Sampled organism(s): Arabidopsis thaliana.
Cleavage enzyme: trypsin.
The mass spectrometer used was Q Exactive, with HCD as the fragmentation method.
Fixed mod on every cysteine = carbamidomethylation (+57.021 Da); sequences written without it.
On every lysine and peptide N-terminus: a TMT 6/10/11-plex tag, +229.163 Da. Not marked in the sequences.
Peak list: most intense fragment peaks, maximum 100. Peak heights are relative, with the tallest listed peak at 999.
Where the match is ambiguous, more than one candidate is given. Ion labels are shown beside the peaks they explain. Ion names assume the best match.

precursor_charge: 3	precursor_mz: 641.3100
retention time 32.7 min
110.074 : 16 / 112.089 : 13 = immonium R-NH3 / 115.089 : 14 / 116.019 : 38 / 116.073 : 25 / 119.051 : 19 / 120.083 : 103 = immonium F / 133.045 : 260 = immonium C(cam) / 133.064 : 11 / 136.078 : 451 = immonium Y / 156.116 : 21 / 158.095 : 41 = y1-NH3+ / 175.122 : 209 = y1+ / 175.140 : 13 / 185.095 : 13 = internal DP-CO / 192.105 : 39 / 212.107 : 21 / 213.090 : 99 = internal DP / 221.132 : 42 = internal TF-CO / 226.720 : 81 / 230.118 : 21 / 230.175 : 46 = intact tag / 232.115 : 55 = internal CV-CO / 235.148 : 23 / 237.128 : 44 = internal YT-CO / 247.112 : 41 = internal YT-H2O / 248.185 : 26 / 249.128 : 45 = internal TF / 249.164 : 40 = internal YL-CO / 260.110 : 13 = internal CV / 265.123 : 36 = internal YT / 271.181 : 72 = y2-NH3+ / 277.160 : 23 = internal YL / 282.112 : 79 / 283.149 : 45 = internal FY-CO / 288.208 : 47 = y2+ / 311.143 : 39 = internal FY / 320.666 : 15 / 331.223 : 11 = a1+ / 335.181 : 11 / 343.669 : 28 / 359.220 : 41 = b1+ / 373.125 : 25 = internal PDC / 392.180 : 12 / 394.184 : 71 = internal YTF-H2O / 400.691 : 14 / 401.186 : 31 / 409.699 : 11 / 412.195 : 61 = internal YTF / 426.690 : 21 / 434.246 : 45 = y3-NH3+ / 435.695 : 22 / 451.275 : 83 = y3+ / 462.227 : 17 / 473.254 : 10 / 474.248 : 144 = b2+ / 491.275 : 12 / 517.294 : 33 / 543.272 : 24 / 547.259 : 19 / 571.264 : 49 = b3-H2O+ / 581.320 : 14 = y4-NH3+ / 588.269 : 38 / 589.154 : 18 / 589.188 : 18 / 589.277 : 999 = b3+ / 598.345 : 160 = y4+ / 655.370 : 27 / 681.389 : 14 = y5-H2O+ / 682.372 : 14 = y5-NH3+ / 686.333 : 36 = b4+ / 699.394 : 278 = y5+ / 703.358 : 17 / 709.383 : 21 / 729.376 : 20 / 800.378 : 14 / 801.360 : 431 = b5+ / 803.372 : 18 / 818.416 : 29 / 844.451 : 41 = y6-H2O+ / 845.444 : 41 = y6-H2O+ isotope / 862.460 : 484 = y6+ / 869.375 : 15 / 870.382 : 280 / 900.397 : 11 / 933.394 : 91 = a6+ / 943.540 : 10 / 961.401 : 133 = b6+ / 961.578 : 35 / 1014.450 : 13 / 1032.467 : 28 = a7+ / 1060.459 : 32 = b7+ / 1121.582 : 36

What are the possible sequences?
EDDPDCVYTFYLR
How sure: 99%
Lower-ranked matches: -

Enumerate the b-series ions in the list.
b1, b2, b3, b4, b5, b6 and b7.

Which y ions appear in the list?
y1, y2, y3, y4, y5 and y6.

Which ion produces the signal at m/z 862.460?
The ion y6+ accounts for m/z 862.460: the last 6 residues (YTFYLR), charge 1+.

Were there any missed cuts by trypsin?
It has none.